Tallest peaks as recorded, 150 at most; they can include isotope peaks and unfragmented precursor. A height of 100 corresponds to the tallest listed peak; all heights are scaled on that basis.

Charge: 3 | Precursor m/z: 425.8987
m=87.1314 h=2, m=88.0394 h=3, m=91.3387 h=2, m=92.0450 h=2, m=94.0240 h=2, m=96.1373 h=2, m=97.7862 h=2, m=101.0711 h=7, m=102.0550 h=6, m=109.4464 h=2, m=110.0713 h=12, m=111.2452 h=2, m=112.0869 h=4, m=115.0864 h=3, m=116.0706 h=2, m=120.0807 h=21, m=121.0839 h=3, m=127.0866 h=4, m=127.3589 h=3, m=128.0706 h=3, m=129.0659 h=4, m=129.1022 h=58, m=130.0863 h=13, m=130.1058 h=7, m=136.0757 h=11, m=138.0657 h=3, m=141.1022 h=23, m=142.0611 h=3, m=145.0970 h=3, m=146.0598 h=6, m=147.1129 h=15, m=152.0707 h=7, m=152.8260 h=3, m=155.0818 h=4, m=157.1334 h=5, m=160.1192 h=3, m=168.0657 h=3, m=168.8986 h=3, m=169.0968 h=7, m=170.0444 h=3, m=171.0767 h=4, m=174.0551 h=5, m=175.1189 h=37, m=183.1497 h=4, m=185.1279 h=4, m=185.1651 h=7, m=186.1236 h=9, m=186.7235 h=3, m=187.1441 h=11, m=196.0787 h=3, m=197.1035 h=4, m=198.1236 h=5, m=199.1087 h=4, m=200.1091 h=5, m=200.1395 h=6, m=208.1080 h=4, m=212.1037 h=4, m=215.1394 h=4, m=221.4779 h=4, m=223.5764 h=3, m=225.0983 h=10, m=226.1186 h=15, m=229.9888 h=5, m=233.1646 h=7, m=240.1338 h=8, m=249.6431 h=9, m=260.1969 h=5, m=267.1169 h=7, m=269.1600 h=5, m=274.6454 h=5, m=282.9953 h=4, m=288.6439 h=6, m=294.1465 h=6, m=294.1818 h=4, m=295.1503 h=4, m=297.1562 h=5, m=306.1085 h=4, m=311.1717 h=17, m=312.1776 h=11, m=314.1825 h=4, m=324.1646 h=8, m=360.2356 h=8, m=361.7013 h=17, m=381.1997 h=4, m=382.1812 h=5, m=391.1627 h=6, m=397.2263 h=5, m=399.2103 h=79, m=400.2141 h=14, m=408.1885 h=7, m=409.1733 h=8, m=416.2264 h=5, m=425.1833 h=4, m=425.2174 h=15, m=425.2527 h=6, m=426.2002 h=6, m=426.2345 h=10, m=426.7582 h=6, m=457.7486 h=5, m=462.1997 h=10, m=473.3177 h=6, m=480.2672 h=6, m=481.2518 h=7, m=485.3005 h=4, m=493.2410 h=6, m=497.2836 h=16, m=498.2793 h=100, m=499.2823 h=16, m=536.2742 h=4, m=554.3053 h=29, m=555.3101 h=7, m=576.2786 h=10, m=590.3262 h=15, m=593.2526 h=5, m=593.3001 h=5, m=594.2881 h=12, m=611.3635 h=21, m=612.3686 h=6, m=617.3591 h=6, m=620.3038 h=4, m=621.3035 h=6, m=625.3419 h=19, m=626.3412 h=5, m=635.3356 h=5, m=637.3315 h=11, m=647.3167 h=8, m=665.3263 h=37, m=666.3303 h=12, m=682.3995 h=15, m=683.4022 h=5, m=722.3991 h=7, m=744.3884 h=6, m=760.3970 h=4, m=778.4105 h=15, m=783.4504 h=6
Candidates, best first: {"LIHDNKT(ph)IIK as its M+1 isotope": "toss-up", "LIHDN(deam)KT(ph)IIK": "long shot"}
Either deamidation, or the instrument picked a heavier isotope.
Neutral mass: 1274.674 Da (M+1 peak)
Explained peaks for the first candidate:
88.0394: Imm-D
110.0713: Imm-H
129.1022: y1-H2O
130.0863: y1-NH3
130.1058: y1-H2O M+1
147.1129: y1
187.1441: y3++
240.1338: b4++
260.1969: y2
288.6439: b5-NH3++
297.1562: b5++
576.2786: b5-NH3
593.3001: b5

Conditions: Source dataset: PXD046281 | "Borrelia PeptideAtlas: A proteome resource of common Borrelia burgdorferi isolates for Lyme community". The sample originates from Borreliella burgdorferi. Experimental condition: run type: fraction series; strain: B31-5A4; extract: total proteome, high pH reversed-phase fractionation; fraction: fraction 1.